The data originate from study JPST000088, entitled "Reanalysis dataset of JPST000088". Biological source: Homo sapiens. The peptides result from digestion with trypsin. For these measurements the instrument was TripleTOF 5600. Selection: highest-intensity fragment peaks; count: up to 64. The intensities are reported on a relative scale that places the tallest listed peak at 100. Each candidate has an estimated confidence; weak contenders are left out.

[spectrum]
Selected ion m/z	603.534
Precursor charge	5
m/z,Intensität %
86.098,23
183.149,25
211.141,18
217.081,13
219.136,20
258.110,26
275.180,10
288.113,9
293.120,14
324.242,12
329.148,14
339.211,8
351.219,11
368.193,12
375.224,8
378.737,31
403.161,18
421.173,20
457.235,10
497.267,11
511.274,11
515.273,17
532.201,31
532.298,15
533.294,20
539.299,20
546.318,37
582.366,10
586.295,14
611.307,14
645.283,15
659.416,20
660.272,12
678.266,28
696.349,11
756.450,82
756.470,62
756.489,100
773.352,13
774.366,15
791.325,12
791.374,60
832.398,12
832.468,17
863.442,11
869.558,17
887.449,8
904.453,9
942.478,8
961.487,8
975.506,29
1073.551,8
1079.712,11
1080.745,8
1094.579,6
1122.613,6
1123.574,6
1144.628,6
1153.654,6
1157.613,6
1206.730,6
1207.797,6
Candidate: EQYEQILAFVQGTVAEGAPIIPISAQLK
Certainty: 90%
Modifications: none
Formula: C138H221N33O42
Theoretical neutral mass: 3012.6172 Da
Explained intensity: 38%
Bond coverage: 10 of 27
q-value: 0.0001
Ion assignments: imm(L/I) = 86.098, b2 = 258.110, internal AEGA = 329.148, y7 2+ = 378.737, b3-H2O = 403.161, b3 = 421.173, b4-H2O = 532.201, y5 = 546.318, y6 = 659.416, b5-H2O = 660.272, b5 = 678.266, y7 = 756.470, b6-H2O = 773.352, b6 = 791.374, y8 = 869.558, b7 = 904.453, y10 = 1079.712